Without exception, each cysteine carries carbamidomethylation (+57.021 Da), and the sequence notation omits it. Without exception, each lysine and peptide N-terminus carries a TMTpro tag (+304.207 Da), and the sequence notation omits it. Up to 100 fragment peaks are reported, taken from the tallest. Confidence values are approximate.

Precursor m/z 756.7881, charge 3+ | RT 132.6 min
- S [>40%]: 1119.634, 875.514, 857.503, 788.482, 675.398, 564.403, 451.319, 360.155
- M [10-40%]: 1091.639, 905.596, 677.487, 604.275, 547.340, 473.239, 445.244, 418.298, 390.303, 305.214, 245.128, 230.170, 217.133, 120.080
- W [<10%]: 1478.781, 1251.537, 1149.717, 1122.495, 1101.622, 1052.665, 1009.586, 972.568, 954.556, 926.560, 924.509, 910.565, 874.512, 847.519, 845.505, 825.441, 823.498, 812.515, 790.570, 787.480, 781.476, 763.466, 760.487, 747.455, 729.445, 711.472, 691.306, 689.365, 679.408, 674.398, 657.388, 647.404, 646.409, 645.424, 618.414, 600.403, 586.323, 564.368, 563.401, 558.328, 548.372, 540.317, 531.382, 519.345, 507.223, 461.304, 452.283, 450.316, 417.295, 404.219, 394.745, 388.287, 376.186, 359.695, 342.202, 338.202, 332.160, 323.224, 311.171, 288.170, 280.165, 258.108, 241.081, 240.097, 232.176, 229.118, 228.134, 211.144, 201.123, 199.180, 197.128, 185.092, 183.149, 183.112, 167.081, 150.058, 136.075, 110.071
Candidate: IEQLSPFPFDLLLK (prob. 99%)
Molecular formula: C97[13C]14H176N18[15N]4O27
Theoretical neutral mass: 2267.3426 Da
Share of listed intensity explained: 82%
Backbone bonds with an ion: 13 of 13
Protein match: 2-oxoglutarate dehydrogenase complex component E1 (Ogdh, Q60597)
Protein's organism: Mus musculus
Neutral mass: 2267.342 Da
Residues whose order the peaks leave open: none
Fragment assignments:
- immonium F, 120.080
- int(SP-H2O), 167.081
- int(LS-H2O), 183.112
- int(SP), 185.092
- int(LS), 201.123
- int(PF-CO), 217.133
- int(DL), 229.118
- int(EQ-H2O), 240.097
- int(PF), 245.128
- int(EQ), 258.108
- intact tag, 305.214
- int(SPF), 332.160
- int(DLL), 342.202
- int(PFD), 360.155
- int(FDL), 376.186
- a1, 390.303
- b1, 418.298
- int(LSPF), 445.244
- y1, 451.319
- int(PFDL), 473.239
- int(FPFD), 507.223
- a2, 519.345
- b2, 547.340
- y2, 564.403
- int(PFDLL), 586.323
- int(PFPFD), 604.275
- a3, 647.404
- b3-H2O, 657.388
- b3, 675.398
- y3, 677.487
- a4, 760.487
- b4, 788.482
- y4, 790.570
- a5, 847.519
- b5-H2O, 857.503
- b5, 875.514
- y5, 905.596
- b6-H2O, 954.556
- b6, 972.568
- y6, 1052.665
- a7, 1091.639
- b7-H2O, 1101.622
- b7, 1119.634
- y7, 1149.717
- b10, 1478.781

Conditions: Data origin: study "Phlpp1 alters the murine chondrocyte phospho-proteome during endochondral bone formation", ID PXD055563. Sample organism: Mus musculus. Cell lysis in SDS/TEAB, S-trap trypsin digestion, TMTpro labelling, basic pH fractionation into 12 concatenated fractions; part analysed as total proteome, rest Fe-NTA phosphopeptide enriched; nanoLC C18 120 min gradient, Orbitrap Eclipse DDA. Conditions of this sample: material: chondrocytes; extract: total protein (unenriched); fraction: 10. The peptides result from digestion with trypsin.